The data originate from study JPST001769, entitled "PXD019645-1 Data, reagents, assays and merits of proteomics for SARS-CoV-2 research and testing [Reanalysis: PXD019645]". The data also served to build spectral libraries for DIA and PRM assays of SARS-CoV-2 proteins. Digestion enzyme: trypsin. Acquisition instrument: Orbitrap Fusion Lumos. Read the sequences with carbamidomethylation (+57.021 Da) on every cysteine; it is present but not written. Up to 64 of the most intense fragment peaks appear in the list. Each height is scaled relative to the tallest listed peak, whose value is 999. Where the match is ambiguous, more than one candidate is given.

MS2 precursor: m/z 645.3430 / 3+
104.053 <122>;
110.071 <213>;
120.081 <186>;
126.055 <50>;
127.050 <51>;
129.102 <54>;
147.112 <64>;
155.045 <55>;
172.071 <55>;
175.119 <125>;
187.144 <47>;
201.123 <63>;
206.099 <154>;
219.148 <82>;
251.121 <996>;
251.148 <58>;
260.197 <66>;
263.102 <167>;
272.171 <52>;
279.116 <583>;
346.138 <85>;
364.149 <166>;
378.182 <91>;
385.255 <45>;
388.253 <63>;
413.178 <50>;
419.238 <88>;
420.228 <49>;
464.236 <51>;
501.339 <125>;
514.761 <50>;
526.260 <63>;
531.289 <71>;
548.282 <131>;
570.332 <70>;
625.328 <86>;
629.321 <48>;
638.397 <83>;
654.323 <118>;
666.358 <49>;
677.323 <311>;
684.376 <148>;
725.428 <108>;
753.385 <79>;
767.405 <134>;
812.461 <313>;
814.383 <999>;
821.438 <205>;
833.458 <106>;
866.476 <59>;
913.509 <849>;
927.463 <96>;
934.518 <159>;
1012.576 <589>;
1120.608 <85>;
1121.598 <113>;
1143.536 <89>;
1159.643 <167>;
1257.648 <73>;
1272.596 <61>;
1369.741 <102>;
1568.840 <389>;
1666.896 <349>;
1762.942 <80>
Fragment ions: imm H at 110.071, b2-NH3+ at 155.045, b2+ at 172.071, y1+ at 175.119, y3+ at 385.255, b10-H2O++ at 548.282, y5+ at 570.332, y6+ at 684.376, y7+ at 821.438, y14++ at 833.458, y8+ at 934.518, y9+ at 1120.608, y10+ at 1257.648, y13+ at 1568.840, y15+ at 1762.942
Call: GNPPPTLHWLHNGQPLR (very high)
Precursor mass error: +0.0 ppm; Intensity explained: 18%; Bond coverage: 11 of 16
Further peaks fit a co-eluting peptide: MFVTSSHLQLK (2+), giving y1+ at 147.112, y2+ at 260.197, b2+ at 279.116, b3+ at 378.182, y3+ at 388.253, y4+ at 501.339, y5+ at 638.397, y6+ at 725.428, y7+ at 812.461, y8+ at 913.509, y9+ at 1012.576, y10+ at 1159.643